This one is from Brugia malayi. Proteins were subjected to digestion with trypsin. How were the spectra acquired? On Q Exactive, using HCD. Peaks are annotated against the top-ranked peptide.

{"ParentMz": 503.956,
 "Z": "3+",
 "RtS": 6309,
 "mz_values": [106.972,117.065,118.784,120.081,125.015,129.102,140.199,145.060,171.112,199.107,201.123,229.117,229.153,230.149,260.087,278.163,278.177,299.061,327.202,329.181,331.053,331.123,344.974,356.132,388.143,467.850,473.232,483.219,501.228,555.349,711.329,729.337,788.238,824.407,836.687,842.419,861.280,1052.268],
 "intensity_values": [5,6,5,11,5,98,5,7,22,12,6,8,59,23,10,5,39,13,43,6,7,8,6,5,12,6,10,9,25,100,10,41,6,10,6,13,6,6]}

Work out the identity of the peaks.
a2 (117.065) | b2 (145.060) | internal GI (171.112) | internal PT (199.107) | internal ID-CO (201.123) | internal ID (229.117) | y2 (229.153) | internal TK (230.149) | b3 (260.087) | y5²⁺ (278.177) | internal PTK (327.202) | b4 (331.123) | b5 (388.143) | a6 (473.232) | b6-H2O (483.219) | b6 (501.228) | y5 (555.349) | b8-H2O (711.329) | b8 (729.337) | b9-H2O (824.407) | b9 (842.419)

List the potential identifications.
SGDAGIIDLIPTKPL
Reliability: near certain